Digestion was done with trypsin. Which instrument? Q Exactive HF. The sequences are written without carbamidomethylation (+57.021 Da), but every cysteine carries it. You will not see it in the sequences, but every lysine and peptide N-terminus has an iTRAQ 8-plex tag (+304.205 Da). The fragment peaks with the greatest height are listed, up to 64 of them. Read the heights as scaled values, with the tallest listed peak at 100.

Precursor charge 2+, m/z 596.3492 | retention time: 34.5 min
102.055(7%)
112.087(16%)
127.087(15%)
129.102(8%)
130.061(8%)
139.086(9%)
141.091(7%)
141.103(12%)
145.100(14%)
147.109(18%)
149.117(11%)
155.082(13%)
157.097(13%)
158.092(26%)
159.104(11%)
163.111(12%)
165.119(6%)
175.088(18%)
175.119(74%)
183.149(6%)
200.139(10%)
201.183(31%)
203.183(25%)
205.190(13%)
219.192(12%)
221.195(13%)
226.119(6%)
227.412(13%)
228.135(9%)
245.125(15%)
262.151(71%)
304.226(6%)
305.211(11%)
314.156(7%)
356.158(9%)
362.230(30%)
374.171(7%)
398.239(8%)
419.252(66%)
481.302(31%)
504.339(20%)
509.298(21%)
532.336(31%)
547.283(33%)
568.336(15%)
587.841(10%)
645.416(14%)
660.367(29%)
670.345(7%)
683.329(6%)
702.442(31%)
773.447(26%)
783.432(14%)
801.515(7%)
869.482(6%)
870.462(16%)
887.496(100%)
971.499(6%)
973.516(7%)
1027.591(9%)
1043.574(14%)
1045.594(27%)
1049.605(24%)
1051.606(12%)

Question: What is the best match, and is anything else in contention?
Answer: NLLGVESR - 99%

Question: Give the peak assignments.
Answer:
mz,ion
102.055,immonium E
112.087,immonium R-NH3
158.092,y1-NH3
175.119,y1
245.125,y2-NH3
262.151,y2
305.211,intact tag
374.171,y3-NH3
419.252,b1
504.339,a2
532.336,b2
547.283,y5
587.841,parent-NH3^2+
645.416,b3
660.367,y6
702.442,b4
773.447,y7
801.515,b5

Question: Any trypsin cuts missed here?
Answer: There are none.

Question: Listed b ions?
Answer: b1, b2, b3, b4 and b5.

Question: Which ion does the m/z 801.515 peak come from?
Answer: m/z 801.515, ion b5, the first 5 residues (NLLGV), charge 1+.